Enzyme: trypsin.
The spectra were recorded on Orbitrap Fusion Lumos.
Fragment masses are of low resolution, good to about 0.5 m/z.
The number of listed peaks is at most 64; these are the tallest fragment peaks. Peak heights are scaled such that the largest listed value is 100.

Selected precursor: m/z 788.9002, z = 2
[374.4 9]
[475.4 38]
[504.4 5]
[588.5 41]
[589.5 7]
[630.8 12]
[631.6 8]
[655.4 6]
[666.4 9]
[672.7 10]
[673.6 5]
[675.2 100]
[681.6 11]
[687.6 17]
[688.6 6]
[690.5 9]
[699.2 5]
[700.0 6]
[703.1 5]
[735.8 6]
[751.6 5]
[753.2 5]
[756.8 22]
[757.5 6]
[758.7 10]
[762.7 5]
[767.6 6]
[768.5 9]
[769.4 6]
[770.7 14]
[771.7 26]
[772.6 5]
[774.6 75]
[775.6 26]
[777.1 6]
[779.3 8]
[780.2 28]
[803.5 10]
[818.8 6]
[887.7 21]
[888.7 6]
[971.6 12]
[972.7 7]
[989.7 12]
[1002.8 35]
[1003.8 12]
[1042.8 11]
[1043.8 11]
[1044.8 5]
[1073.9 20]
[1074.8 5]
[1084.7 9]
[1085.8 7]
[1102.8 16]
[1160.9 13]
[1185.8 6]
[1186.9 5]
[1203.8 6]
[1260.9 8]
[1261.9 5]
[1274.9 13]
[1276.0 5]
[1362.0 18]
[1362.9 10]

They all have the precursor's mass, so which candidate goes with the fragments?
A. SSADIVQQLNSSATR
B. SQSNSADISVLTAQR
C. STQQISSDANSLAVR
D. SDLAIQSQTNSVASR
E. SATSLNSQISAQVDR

SQSNSADISVLTAQR, listed as B.

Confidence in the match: 0.99
Marked peaks:
374.4: y3+
475.4: y4+
504.4: b5+
588.5: y5+
589.5: y5+ 13C
672.7: y13-H2O++
681.6: y13++
687.6: y6+
688.6: y6+ 13C
690.5: b7+
774.6: y7+
775.6: y7+ 13C
780.2: parent-H2O++
803.5: b8+
887.7: y8+
888.7: y8+ 13C
971.6: b10-H2O+
989.7: b10+
1002.8: y9+
1003.8: y9+ 13C
1073.9: y10+
1084.7: b11-H2O+
1102.8: b11+
1160.9: y11+
1185.8: b12-H2O+
1203.8: b12+
1274.9: y12+
1276.0: y12+ 13C
1362.0: y13+
1362.9: y13+ 13C